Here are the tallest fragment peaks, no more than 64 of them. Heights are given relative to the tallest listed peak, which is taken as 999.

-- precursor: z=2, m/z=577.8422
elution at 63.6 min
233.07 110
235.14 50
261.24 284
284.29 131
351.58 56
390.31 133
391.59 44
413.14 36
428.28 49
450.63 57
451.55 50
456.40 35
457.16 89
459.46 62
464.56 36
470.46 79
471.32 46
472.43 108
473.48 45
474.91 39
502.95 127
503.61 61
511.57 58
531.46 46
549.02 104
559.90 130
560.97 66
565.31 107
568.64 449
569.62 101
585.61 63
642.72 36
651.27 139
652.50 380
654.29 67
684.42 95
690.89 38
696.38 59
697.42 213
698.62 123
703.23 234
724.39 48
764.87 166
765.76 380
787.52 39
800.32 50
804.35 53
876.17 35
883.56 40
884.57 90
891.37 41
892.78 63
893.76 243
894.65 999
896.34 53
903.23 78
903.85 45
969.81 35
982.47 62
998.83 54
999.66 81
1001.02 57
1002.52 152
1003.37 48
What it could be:
- LFEISDVVVK[Label:13C(6)] (confidence 99%)
Modified residues: a heavy SILAC label on K10 | Error: +0.7 ppm | Explained intensity: 43% | Bonds covered: 6 of 9 | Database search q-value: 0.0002 | Protein: Phenylalanine--tRNA ligase beta subunit (Farsb, Q9WUA2) | Protein's organism: Mus musculus | Precursor neutral mass: 1153.670 Da | Stretches of unproven order: L1-F2, D6-V7
Ion assignments:
* 565.31 = y5
* 652.50 = y6
* 765.76 = y7
* 894.65 = y8
* 261.24 = b2
* 390.31 = b3
* 804.35 = b7
* 1002.52 = b9
* 233.07 = a2
* 568.64 = p-H2O 2+
* 1003.37 = b9 13C

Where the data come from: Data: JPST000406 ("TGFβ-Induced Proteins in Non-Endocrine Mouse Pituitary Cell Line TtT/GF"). Organism: Mus musculus. enzyme=trypsin. Run on LTQ Orbitrap. Fragments were measured at unit resolution, so match them within 0.5 m/z.